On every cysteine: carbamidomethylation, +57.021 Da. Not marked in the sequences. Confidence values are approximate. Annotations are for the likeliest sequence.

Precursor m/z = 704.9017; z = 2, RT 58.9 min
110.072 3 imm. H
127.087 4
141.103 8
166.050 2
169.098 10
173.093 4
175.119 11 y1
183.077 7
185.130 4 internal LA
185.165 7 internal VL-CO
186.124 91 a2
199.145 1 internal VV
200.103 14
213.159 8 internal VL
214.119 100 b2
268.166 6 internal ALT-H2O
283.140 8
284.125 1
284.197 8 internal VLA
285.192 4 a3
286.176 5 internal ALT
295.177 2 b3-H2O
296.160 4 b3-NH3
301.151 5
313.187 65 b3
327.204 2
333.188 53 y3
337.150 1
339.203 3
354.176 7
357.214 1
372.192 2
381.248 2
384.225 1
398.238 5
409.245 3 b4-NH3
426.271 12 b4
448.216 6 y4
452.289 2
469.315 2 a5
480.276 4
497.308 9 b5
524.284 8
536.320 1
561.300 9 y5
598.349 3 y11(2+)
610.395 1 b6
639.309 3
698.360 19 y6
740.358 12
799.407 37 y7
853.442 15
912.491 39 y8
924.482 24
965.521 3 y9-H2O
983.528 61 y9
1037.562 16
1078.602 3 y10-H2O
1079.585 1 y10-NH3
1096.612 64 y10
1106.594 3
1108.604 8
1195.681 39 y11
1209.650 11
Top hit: NVVLALTHLDGTR
Confidence: 0.99
Could also be: nothing close
Modifications: none
Theoretical neutral mass: 1407.7834 Da
Matched intensity: 78%
Cleavages seen: 10 of 12
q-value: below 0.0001

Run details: Sampled organism(s): Microbacterium sp. Conditions of this sample: strain: HG3. Digestion protease: trypsin. The data come from Q Exactive HF.